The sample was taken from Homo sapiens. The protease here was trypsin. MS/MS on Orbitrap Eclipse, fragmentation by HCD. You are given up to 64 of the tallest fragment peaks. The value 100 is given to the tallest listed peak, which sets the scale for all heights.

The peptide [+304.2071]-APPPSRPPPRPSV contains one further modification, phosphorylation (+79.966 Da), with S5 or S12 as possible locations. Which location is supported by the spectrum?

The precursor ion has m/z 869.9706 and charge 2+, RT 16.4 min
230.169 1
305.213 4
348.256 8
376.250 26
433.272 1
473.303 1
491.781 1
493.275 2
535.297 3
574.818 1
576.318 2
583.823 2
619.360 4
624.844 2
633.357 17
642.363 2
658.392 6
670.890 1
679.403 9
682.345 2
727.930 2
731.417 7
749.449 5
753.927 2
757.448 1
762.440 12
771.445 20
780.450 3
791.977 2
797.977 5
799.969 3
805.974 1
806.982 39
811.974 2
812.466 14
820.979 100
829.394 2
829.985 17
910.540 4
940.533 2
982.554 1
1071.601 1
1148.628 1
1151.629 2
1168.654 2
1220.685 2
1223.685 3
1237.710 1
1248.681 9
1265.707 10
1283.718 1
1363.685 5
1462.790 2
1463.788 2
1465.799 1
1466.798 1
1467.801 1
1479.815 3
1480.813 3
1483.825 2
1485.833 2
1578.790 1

Ion evidence (b10++ at 679.403, b11++ at 727.930 and b6 at 910.540) fits S12, not S5. The location is S12: [+304.2071]-APPPSRPPPRPS[+79.9663]V.

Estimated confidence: confident
Fragment assignments: 829.394 y7, 1363.685 y12, 682.345 y12++, 376.250 b1, 473.303 b2, 910.540 b6, 679.403 b10++, 727.930 b11++, 731.417 y7-H3PO4, 1071.601 y10-H3PO4, 1168.654 y11-H3PO4, 1265.707 y12-H3PO4, 633.357 y12-H3PO4++, 670.890 b10-NH3++, 762.440 b12-H3PO4++, 348.256 a1, 820.979 precursor-H3PO4++, 535.297 internal PPPSR, 305.213 whole tag